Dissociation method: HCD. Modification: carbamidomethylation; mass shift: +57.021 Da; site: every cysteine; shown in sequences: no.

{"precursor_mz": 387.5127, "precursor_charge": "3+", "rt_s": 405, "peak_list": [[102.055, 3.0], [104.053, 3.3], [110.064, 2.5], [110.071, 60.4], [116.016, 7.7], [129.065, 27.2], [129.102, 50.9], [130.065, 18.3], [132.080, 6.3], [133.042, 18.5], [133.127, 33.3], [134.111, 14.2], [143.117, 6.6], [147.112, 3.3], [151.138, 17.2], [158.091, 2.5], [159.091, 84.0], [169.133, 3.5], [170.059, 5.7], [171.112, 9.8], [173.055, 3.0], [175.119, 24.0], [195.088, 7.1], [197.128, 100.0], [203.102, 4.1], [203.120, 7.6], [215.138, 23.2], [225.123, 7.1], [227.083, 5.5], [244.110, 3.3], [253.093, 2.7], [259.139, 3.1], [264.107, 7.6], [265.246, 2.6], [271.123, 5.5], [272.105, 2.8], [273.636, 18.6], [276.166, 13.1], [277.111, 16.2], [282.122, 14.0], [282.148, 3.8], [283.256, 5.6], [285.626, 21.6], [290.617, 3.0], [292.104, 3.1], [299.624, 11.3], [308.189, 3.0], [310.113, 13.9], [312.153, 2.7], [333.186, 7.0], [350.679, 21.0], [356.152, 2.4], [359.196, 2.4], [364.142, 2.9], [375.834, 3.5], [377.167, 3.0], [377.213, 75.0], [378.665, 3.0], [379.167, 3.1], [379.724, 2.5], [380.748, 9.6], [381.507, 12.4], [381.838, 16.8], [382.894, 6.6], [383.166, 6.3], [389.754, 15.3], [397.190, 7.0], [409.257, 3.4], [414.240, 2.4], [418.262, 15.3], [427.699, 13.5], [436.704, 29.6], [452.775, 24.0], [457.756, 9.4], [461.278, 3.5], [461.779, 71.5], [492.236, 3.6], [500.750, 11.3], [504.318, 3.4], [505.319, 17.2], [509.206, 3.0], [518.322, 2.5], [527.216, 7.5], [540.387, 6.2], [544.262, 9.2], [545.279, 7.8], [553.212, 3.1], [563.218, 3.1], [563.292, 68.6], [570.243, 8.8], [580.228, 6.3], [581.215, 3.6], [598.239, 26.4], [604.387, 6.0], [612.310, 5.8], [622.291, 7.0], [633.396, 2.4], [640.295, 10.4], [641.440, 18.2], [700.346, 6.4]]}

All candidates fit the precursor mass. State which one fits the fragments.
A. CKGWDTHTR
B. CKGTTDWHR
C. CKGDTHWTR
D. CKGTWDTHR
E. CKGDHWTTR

Choose E, CKGDHWTTR.

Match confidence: near certain, 99%
Annotation:
159.09  Imm-W
377.21  y3
563.29  y4
110.07  Imm-H
436.70  y7++
598.24  b5
175.12  y1
350.68  y5++
273.64  y4-NH3++
133.04  a1
381.84  precursor-NH3+++
310.11  int GDH
427.70  y7-H2O++
276.17  y2
381.51  precursor-H2O+++
500.75  y8++
299.62  b5++
570.24  a5
545.28  y4-H2O
700.35  y5
580.23  b5-H2O
271.12  b2-H2O
203.10  int TT
282.15  y4++
581.22  b5-NH3
492.24  y8-NH3++
259.14  y2-NH3
173.06  int GD
290.62  b5-H2O++
272.11  b2-NH3
253.09  int DH
158.09  y1-NH3